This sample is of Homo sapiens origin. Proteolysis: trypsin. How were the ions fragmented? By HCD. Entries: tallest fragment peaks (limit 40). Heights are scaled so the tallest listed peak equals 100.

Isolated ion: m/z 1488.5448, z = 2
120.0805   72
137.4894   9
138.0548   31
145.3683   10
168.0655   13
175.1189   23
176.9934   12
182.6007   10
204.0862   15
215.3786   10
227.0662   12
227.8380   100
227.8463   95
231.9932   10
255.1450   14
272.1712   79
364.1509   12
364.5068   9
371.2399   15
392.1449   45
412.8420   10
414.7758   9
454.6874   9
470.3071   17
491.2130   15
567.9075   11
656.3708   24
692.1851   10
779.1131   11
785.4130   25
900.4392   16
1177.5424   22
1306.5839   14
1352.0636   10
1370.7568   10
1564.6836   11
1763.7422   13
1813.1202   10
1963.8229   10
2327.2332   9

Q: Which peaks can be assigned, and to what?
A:
175.1189	y1 +R
272.1712	y2 +P
371.2399	y3 +V
470.3071	y4 +V
656.3708	y6 +GE
785.4130	y7 +E
900.4392	y8 +D
1177.5424	y10 +YN
1306.5839	y11 +E
1564.6836	y13 +EE
392.1449	b3 +(+42.01)-SDF
491.2130	b4 +V
255.1450	y2-NH3
227.0662	b2-H2O
364.1509	a3
120.0805	immonium F

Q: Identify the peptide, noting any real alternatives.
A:
* (+42.01)-SDFVES(+79.97)EAEES(+79.97)EEEYNDEGEVVPR (confidence 99%)

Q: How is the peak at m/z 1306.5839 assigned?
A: The identity of the m/z 1306.5839 peak is y11: the last 11 residues (EYNDEGEVVPR), charge 1+.

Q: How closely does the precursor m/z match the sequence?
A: Calculated m/z 1488.5470 implies an error of -1.5 ppm.

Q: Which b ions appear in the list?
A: b3 and b4.